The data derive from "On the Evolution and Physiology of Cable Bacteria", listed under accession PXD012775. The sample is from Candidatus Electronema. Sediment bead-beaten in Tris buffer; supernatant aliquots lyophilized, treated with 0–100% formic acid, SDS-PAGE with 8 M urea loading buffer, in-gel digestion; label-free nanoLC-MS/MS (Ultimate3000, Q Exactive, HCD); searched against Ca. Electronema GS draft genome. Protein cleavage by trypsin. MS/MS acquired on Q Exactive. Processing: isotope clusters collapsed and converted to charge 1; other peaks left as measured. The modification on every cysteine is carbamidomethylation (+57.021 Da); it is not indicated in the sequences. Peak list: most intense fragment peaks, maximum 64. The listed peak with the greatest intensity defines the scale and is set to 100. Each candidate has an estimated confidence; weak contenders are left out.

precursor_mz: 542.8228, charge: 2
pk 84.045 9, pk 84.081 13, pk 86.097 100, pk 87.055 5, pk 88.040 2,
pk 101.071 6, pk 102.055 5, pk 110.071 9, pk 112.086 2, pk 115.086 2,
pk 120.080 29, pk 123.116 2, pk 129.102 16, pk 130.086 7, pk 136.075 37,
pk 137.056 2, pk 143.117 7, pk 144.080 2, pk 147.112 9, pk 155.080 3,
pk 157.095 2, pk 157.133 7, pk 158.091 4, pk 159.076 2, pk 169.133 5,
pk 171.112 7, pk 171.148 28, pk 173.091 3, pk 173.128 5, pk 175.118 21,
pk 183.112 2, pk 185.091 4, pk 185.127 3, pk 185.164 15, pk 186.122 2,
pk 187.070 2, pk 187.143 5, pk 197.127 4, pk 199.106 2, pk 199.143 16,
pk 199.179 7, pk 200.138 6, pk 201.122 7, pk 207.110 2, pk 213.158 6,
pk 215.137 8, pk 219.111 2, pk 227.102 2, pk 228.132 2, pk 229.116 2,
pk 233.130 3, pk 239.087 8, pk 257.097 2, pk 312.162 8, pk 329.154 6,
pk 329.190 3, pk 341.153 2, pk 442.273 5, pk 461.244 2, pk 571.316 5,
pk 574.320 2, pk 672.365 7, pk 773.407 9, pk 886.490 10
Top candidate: VVLTTELPGR
Certainty: near certain, 99%
Alternatives: nothing close
Calculated monoisotopic mass: 1083.6288 Da; Mass error: +2.1 ppm; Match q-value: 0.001; Residues the ladder does not order: P8-G9
Peaks accounted for: 84.045 -> imm E-H2O; 86.097 -> imm L/I; 102.055 -> imm E; 112.086 -> imm R-NH3; 155.080 -> int PG; 158.091 -> y1-NH3; 171.148 -> a2; 175.118 -> y1; 185.164 -> int VL-CO; 187.143 -> int LT-CO; 197.127 -> int LT-H2O; 199.143 -> b2; 213.158 -> int VL; 215.137 -> int LT; 312.162 -> y3-NH3; 329.190 -> y3; 442.273 -> y4; 571.316 -> y5; 672.365 -> y6; 773.407 -> y7; 886.490 -> y8